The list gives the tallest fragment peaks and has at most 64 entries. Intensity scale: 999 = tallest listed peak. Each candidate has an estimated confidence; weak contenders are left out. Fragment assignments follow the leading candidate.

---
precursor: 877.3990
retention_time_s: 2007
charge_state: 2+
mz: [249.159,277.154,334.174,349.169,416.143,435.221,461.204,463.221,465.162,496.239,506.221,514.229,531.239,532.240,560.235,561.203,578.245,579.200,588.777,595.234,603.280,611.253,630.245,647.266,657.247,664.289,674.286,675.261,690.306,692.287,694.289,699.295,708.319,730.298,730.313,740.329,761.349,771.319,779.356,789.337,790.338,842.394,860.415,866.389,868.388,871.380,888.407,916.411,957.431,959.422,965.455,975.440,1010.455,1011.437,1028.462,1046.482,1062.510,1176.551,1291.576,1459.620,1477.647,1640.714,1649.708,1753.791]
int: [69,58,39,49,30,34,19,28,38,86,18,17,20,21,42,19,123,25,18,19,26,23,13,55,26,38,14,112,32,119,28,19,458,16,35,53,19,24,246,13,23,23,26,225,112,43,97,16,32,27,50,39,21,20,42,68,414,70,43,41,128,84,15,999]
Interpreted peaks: 1753.791 precursor; 708.319 y6; 1062.510 y10; 779.356 y7; 866.389 y8; 1477.647 y14; 578.245 b5; 692.287 b6; 675.261 b6-NH3; 868.388 precursor-H2O++; 888.407 b8; 496.239 y4; 1640.714 y15; 1176.551 y11; 249.159 a2; 1046.482 b10; 277.154 b2; 965.455 y9; 349.169 y3; 871.380 b8-NH3; 1291.576 y12; 1028.462 b10-H2O; 560.235 b5-H2O; 1459.620 y14-H2O; 975.440 b9; 334.174 b3; 664.289 a6; 465.162 internal YGED; 730.313 y14-H2O++; 435.221 a4; 957.431 b9-H2O; 690.306 y6-H2O; 416.143 internal GEDN; 463.221 b4; 860.415 a8; 761.349 y7-H2O; 588.777 y11++; 789.337 b7
Match: LYGEDNPVSAPDFSDK (0.99)
Modifications: none
Chemical formula: C77H112N18O29
Cleavages seen: 12 of 15
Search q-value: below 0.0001
Source protein: Zn-dependent protease TldD (CCNA_03522, A0A0H3CDI5)
Protein's organism: Caulobacter vibrioides
Order not fixed by the main ion series: P11-D12, S14-K16

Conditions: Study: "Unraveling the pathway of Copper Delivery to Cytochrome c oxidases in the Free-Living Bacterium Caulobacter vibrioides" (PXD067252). Taxon: Caulobacter vibrioides NA1000. Sample details: strain: NA1000; material: whole cells. The protein sample was treated with trypsin for digestion. The spectra were recorded on timsTOF Pro.